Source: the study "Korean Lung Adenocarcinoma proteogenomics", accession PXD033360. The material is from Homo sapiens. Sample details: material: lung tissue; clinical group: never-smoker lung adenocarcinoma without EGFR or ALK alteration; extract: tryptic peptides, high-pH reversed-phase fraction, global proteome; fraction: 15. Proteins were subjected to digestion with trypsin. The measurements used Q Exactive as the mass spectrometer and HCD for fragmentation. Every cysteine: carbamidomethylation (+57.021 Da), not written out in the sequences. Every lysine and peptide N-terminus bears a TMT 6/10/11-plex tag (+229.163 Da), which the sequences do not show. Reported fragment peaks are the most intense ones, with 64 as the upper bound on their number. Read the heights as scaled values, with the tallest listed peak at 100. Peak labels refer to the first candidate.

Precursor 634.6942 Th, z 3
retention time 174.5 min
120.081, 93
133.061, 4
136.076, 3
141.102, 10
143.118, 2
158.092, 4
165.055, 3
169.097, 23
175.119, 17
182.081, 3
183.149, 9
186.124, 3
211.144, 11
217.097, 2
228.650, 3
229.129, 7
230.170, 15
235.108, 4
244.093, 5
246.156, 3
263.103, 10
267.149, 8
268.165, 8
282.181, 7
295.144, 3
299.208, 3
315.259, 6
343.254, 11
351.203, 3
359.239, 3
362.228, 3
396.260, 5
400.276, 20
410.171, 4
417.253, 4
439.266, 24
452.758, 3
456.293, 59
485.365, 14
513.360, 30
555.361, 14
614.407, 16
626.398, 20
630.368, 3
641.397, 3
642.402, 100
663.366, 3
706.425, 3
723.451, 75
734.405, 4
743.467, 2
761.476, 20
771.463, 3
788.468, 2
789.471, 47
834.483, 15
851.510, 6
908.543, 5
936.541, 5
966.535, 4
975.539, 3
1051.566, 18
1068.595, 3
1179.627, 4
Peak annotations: 175.119: y1 +R, 246.156: y2 +A, 359.239: y3 +L, 456.293: y4 +P, 228.650: y4++, 555.361: y5 +V, 626.398: y6 +A, 723.451: y7 +P, 362.228: y7++, 851.510: y8 +Q, 966.535: y9 +D, 343.254: b1 +L, 400.276: b2 +G, 513.360: b3 +L, 642.402: b4 +E, 789.471: b5 +F, 936.541: b6 +F, 1051.566: b7 +D, 1179.627: b8 +Q, 158.092: y1-NH3, 229.129: y2-NH3, 439.266: y4-NH3, 706.425: y7-NH3, 834.483: y8-NH3, 771.463: b5-H2O, 315.259: a1, 485.365: a3, 614.407: a4, 761.476: a5, 908.543: a6, 141.102: internal-PA-CO, 169.097: internal-PA, 183.149: internal-PL-CO, 211.144: internal-PL, 235.108: internal-FD-CO, 244.093: internal-DQ, 263.103: internal-FD, 267.149: internal-FF-CO, 268.165: internal-PAV, 282.181: internal-PLA, 295.144: internal-FF, 410.171: internal-FFD, 120.081: imm. F, 230.170: whole tag
Putative peptide: LGLEFFDQPAVPLAR [99%]
PTMs: only the fixed ones
Elemental formula: C87[13C]4H141N20[15N]O23
Calculated monoisotopic mass: 1901.0614 Da
Error: -0.3 ppm
Share of listed intensity explained: 93%
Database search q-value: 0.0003
Taxon: Homo sapiens
Precursor neutral mass: 1901.061 Da
Stretches of unproven order: none